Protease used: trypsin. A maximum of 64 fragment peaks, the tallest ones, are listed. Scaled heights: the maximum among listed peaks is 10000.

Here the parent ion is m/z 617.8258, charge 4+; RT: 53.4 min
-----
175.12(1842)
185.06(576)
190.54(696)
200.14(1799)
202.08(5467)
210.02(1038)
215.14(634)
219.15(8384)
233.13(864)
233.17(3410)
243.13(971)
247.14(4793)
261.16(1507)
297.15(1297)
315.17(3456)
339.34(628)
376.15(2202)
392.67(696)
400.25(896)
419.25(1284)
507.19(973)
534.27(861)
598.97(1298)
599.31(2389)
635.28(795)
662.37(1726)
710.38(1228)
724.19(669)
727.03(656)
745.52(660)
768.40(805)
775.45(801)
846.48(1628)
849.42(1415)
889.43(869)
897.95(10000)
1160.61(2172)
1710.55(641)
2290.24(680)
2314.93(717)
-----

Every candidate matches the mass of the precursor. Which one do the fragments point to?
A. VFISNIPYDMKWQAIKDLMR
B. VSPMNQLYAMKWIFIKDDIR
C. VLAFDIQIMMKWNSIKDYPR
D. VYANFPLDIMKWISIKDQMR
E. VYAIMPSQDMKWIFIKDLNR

A
Matches among the b and y ions: 12 for A, 1 for B, 1 for C, 1 for D and 1 for E.

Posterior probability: 0.99
Identified fragments: 175.12 is y_1, 202.08 is int. SN, 219.15 is a_2, 233.17 is int. FI-CO, 247.14 is b_2, 261.16 is int. FI, 297.15 is int. ISN-H2O, 315.17 is int. ISN, 376.15 is int. PYD, 419.25 is y_3, 507.19 is int. PYDM, 534.27 is y_4, 598.97 is y_14+++, 599.31 is y_14+++ M+1, 635.28 is int. PYDMK, 662.37 is y_5, 710.38 is y_11++, 775.45 is y_6, 846.48 is y_7, 849.42 is y_13++, 889.43 is y_14-NH3++, 897.95 is y_14++, 1160.61 is y_9